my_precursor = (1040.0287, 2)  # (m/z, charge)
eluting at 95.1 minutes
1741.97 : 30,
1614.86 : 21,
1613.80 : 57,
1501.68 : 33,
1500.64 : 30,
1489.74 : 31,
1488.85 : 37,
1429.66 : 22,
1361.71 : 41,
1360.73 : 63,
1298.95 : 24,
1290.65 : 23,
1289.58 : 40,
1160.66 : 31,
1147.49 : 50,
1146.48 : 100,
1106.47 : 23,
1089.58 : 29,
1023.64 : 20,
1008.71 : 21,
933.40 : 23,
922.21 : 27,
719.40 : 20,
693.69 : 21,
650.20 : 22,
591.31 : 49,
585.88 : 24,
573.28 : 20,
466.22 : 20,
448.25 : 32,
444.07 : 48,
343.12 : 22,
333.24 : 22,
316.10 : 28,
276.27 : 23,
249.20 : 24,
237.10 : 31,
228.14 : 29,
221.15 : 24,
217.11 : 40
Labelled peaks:
b(2): 217.11
y(2): 237.10
b(3): 316.10
b(4): 444.07
y(4): 466.22
b(5)-H2O: 573.28
b(5): 591.31
y(6): 650.20
b(6): 719.40
b(17)^2+: 922.21
y(9): 933.40
y(10): 1089.58
b(10): 1146.48
b(10) iso1: 1147.49
y(11): 1160.66
y(12): 1289.58
y(12) iso1: 1290.65
y(13): 1360.73
y(13) iso1: 1361.71
b(13): 1429.66
y(14): 1488.85
y(14) iso1: 1489.74
b(14): 1500.64
b(14) iso1: 1501.68
b(15): 1613.80
b(15) iso1: 1614.86
b(16): 1741.97
Proposed peptide: TDVQFQAEARPSVALQTFA - 0.99
Calculated monoisotopic mass: 2078.0433 Da
Share of listed intensity explained: 76%
Bond coverage: 14 of 18
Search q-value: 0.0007
Specificity: one end was not made by the enzyme
Order not fixed by the main ion series: T1-D2, P11-V13, F18-A19

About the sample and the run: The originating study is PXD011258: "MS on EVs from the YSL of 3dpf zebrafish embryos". In terms of species, the sample is from Danio rerio. Experimental condition: material: extracellular vesicles. The proteins had been digested by trypsin. Acquisition details: instrument LTQ Orbitrap, fragmentation HCD. Fragment m/z values are accurate only to about 0.5.